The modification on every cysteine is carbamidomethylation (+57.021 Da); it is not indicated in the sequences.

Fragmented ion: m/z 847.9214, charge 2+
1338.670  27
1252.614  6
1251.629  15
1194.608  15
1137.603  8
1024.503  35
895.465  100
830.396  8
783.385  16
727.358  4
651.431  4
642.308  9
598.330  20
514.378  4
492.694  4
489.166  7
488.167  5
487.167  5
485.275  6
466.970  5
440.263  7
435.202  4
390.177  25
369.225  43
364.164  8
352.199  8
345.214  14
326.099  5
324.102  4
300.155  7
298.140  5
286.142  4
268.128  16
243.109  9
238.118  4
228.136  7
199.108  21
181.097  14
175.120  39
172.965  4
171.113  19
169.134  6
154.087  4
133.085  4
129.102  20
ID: ASPTSGGLEPAESAAPPR (prob. 99%)
Chemical formula: C71H115N21O27
Mass error: +0.7 ppm
Share of listed intensity explained: 69%
Cleavages seen: 10 of 17
Protein match: Altered inheritance of mitochondria protein 21 (NCU04757, Q7S696)
Neutral mass: 1693.828 Da
Residues whose order the peaks leave open: A1-T4, P10-E12, S13-A14
Annotation:
internal GL 171.113
y1 175.120
internal PT-H2O 181.097
internal PT 199.108
a3 228.136
b3-H2O 238.118
internal SPT-H2O 268.128
internal SPT 286.142
internal EPA 298.140
internal GLE 300.155
y3-NH3 352.199
y3 369.225
y4 440.263
y6 598.330
y9 895.465
y10 1024.503
y11 1137.603
y12 1194.608
y13 1251.629
y14 1338.670

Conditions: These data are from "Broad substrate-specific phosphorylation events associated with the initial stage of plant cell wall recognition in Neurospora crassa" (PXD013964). The sample under study is from Neurospora crassa. Conditions of this sample: strain: FGSC 2489; genotype: wild type; medium: Vogel's salts, pre-grown on 2% sucrose; treatment: D-xylose; dose: 2 mM; time: 2 minute. The digesting enzyme was trypsin. Data were collected on Q Exactive.